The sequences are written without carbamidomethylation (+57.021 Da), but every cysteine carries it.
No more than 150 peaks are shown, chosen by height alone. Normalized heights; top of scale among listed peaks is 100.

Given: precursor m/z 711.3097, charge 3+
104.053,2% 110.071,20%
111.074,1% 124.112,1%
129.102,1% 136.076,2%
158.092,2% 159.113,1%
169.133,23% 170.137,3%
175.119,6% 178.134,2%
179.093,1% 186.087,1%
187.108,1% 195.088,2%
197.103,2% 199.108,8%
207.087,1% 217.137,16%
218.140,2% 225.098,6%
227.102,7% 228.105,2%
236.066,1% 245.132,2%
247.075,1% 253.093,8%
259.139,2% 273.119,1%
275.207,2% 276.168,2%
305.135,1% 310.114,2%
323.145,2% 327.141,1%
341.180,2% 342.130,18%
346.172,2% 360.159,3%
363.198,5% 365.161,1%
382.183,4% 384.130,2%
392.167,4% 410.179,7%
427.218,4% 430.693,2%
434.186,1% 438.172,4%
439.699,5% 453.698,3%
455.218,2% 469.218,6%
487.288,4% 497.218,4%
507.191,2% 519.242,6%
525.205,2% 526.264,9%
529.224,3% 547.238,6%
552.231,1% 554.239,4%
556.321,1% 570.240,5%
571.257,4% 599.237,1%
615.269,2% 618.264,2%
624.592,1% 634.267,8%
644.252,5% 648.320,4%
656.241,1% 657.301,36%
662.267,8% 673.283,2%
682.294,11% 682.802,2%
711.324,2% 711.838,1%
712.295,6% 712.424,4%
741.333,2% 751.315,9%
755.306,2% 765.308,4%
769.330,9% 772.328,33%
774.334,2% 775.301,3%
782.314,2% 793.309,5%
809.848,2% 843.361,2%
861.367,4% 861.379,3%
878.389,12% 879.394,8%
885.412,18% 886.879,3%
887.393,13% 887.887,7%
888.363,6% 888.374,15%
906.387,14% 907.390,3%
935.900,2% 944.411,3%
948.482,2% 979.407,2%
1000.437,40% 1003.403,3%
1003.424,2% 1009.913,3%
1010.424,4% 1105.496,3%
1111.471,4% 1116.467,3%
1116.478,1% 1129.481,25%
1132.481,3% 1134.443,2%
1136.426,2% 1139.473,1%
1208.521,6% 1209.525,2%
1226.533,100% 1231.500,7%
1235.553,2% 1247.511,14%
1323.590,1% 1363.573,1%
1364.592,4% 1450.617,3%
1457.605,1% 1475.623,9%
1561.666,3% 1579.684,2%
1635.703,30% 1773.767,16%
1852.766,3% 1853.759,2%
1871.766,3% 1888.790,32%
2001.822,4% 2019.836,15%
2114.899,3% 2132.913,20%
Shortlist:
  LMDHGQSHPEDIDMYSTR, probability 0.99
Chemical formula: C88H134N26O32S2
Calculated mass: 2130.9099 Da
Backbone bonds with an ion: 17 of 17
Measured neutral mass: 2130.907 Da
Stretches of unproven order: none
Fragment ions:
175.119 y1
276.168 y2
363.198 y3
526.264 y4
657.301 y5
772.328 y6
885.412 y7
1000.437 y8
1129.481 y9
1226.533 y10
1450.617 y12
1635.703 y14
886.879 y15 2+
1009.913 y17 2+
245.132 b2
360.159 b3
497.218 b4
554.239 b5
682.294 b6
769.330 b7
906.387 b8
453.698 b8 2+
1132.481 b10
1247.511 b11
1475.623 b13
979.407 b17 2+
158.092 y1-NH3
259.139 y2-NH3
346.172 y3-NH3
755.306 y6-NH3
1111.471 y9-H2O
1208.521 y10-H2O
1561.666 y13-NH3
809.848 y14-NH3 2+
2001.822 y17-NH3
751.315 b7-H2O
888.374 b8-H2O
1457.605 b13-H2O
217.137 a2
469.218 a4
741.333 a7
878.389 a8
186.087 internal-GQ
195.088 internal-HG
197.103 internal-SH-CO
199.108 internal-PE-CO
207.087 internal-SH-H2O
225.098 internal-SH
227.102 internal-PE
247.075 internal-MD
253.093 internal-DH
273.119 internal-GQS
310.114 internal-DHG
323.145 internal-HGQ
342.130 internal-PED
384.130 internal-MDH
410.179 internal-HGQS
438.172 internal-DHGQ
570.240 internal-PEDID
104.053 imm(M)
110.071 imm(H)
136.076 imm(Y)
111.074 imm(H) 13C
218.140 a2 13C
228.105 internal-PE 13C
879.394 a8 13C
907.390 b8 13C
1209.525 y10-H2O 13C

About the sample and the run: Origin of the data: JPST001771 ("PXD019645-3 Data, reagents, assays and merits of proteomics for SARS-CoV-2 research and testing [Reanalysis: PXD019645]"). The study provides deep proteomes of cell line models used in SARS-CoV-2 research (Calu-3, Caco-2, ACE2-transfected A549, Vero E6) and follows proteome changes upon SARS-CoV-2 infection of Vero E6 cells. It also builds spectral libraries for DIA and PRM assays of viral proteins. Enzymatic digestion was performed using trypsin. MS used: Orbitrap Fusion Lumos.